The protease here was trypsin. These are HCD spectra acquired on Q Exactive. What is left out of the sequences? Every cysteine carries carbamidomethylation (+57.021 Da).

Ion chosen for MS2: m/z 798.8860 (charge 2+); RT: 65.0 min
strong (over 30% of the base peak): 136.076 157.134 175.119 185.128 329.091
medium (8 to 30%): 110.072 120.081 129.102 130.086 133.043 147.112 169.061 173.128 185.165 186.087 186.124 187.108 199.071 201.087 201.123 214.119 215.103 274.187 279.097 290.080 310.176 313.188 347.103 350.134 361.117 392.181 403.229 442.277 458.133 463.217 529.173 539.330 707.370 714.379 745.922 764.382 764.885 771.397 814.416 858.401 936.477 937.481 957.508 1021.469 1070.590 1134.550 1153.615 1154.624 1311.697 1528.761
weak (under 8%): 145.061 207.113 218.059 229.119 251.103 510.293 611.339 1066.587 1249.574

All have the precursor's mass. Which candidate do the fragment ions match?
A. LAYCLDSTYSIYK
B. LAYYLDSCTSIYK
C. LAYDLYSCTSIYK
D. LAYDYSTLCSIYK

Option C: LAYDLYSCTSIYK. Matches (b and y ions) = 5 for A, 7 for B, 10 for C and 7 for D.

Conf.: confident
Interpreted peaks: 136.08 [imm(Y)] | 185.13 [b2] | 157.13 [a2] | 133.04 [imm(C(cam))] | 129.10 [y1-H2O] | 1021.47 [y8] | 147.11 [y1] | 858.40 [y7] | 310.18 [y2] | 350.13 [int AYD] | 392.18 [int YDL] | 130.09 [y1-NH3] | 463.22 [b4] | 1134.55 [y9] | 1249.57 [y10] | 510.29 [y4] | 611.34 [y5]